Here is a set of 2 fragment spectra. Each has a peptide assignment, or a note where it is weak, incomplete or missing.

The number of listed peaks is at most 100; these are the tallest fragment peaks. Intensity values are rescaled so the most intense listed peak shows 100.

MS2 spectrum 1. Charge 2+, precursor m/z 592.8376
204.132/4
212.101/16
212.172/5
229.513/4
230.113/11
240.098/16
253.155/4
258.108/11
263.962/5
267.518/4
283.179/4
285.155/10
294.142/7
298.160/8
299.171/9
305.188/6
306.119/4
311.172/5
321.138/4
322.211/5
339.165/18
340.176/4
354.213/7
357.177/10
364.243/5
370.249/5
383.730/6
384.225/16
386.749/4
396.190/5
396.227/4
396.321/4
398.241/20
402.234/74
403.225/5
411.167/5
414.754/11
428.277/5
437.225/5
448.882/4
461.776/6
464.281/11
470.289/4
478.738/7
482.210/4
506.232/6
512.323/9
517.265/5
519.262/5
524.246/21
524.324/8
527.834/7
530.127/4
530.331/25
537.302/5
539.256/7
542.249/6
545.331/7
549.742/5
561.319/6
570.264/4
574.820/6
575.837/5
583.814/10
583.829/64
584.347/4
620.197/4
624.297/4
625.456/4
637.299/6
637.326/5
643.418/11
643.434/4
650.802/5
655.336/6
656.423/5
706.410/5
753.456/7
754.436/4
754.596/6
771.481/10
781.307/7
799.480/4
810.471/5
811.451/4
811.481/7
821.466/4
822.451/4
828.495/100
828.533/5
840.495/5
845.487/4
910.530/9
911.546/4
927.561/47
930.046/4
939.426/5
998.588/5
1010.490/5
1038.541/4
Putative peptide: [+57.0215]-EAVGQLKPTGK
How sure: uncertain, 45%
Close rivals: E[+57.0215]AVGQLKPTGK (outside chance, 35%)
Neutral mass: 1183.661 Da
Identified fragments, taking the likeliest candidate: y8 at 828.50 | y4 at 402.23 | precursor-H2O^2 at 583.83 | y9 at 927.56 | y5 at 530.33 | b5-H2O at 524.25 | internal-VGQL at 398.24 | b3-H2O at 339.17 | y4-H2O at 384.23 | b2-H2O at 240.10 | a2 at 230.11 | y8^2 at 414.75 | b2 at 258.11 | y9^2 at 464.28 | y6 at 643.42 | b3 at 357.18 | internal-VGQ at 285.16 | y7 at 771.48 | internal-GQL at 299.17 | y5-H2O at 512.32 | y9-NH3 at 910.53 | y7-H2O at 753.46 | y8-NH3 at 811.48 | b5 at 542.25 | b6 at 655.34 | y10 at 998.59 | b6-H2O at 637.33 | y6^2 at 322.21 | y8-H2O at 810.47 | b4-H2O at 396.19 | y2 at 204.13 | y7-NH3 at 754.44 | b10 at 1038.54

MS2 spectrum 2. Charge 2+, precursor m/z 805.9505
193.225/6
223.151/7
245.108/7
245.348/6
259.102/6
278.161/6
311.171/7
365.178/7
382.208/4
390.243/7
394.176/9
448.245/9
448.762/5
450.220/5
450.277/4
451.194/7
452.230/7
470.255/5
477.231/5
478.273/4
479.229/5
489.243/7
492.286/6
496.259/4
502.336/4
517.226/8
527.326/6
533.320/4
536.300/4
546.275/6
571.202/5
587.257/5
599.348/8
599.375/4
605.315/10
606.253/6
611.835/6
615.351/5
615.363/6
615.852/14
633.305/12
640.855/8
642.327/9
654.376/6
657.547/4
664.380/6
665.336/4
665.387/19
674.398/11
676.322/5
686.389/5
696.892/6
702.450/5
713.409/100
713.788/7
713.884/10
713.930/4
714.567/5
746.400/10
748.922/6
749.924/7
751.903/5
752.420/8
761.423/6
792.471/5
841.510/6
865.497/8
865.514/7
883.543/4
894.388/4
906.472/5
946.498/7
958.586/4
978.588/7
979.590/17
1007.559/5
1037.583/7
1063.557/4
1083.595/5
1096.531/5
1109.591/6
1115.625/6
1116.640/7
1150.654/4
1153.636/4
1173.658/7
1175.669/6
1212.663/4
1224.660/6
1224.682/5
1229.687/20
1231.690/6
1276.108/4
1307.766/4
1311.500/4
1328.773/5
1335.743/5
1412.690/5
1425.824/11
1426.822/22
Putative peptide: [+57.0215]-GAPVGGHILSYLLEK
How sure: favoured, 80%
Close rivals: none in contention
Neutral mass: 1609.886 Da
Identified fragments: y13^2 at 713.41 | y11 at 1229.69 | y5 at 665.39 | b7 at 633.31 | y13 at 1425.82 | a7 at 605.32 | b8 at 746.40 | y7 at 865.50 | y6 at 752.42 | b10 at 946.50 | internal-PVGG at 311.17 | y8 at 978.59 | y9 at 1115.63 | b11 at 1109.59 | y14^2 at 748.92 | b12^2 at 611.84 | b11-H2O^2 at 546.28 | y12 at 1328.77 | y11^2 at 615.35 | b13 at 1335.74 | b6 at 496.26 | y11-NH3 at 1212.66 | b4 at 382.21

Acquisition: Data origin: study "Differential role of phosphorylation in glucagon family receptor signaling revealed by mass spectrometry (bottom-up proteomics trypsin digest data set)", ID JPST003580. The sample was prepared from Homo sapiens. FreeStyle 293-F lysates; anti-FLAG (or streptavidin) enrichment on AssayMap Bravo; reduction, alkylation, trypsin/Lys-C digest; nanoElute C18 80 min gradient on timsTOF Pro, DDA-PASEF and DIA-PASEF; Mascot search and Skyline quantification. Recorded for this sample: strain: FreeStyle 293-F; material: cells; treatment: vehicle (DMSO); time: 10 min. Digested with trypsin.